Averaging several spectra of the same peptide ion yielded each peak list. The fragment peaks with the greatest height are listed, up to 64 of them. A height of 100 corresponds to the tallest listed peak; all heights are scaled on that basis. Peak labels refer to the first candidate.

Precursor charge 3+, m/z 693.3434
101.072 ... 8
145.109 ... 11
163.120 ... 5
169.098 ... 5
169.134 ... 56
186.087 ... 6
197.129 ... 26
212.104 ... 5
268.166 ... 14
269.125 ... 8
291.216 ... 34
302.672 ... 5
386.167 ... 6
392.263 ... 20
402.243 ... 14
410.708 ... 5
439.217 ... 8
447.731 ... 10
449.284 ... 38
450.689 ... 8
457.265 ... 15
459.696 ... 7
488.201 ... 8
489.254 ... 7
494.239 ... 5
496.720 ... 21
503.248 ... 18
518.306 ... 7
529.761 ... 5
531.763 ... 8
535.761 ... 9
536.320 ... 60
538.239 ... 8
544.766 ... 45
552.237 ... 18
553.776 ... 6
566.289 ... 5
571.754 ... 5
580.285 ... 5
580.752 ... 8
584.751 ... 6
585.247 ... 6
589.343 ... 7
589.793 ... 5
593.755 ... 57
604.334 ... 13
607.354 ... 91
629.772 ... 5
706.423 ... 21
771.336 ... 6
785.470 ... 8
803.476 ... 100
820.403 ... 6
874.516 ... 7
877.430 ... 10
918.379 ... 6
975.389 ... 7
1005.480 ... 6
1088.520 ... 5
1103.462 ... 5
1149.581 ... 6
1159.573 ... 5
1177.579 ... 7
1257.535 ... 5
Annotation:
m/z 291.216: y1 +K(itraq4)
m/z 392.263: y2 +T
m/z 449.284: y3 +G
m/z 536.320: y4 +S
m/z 607.354: y5 +A
m/z 706.423: y6 +V
m/z 803.476: y7 +P
m/z 402.243: y7^2
m/z 874.516: y8 +A
m/z 918.379: b6
m/z 459.696: b6^2
m/z 488.201: b7^2 +G
m/z 1103.462: b8 +Q
m/z 552.237: b8^2
m/z 518.306: y4-18
m/z 589.343: y5-18
m/z 785.470: y7-18
m/z 457.265: b3-98
m/z 604.334: b4-98
m/z 302.672: b4-98^2
m/z 771.336: b5-18
m/z 386.167: b5-18^2
m/z 820.403: b6-98
m/z 410.708: b6-98^2
m/z 450.689: b6-18^2
m/z 877.430: b7-98
m/z 439.217: b7-98^2
m/z 1005.480: b8-98
m/z 503.248: b8-98^2
m/z 553.776: b9-98^2
m/z 593.755: b9-18^2
m/z 1177.579: b10-98
m/z 1257.535: b10-18
m/z 629.772: b10-17^2
m/z 169.098: internal AP
m/z 169.134: internal PV-28
m/z 186.087: internal GQ
m/z 197.129: internal PV
m/z 268.166: internal APV
m/z 101.072: imm(Q)
m/z 145.109: intact tag
Assignment: (itraq4)-RSS(ph)FSEGQTAPVASGTK(itraq4) (60%); else (itraq4)-RS(ph)SFSEGQTAPVASGTK(itraq4) (35%)
The site of the modification is ambiguous.
Species: Mus musculus

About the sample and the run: Sampled organism(s): Mus musculus. Fragmentation | HCD.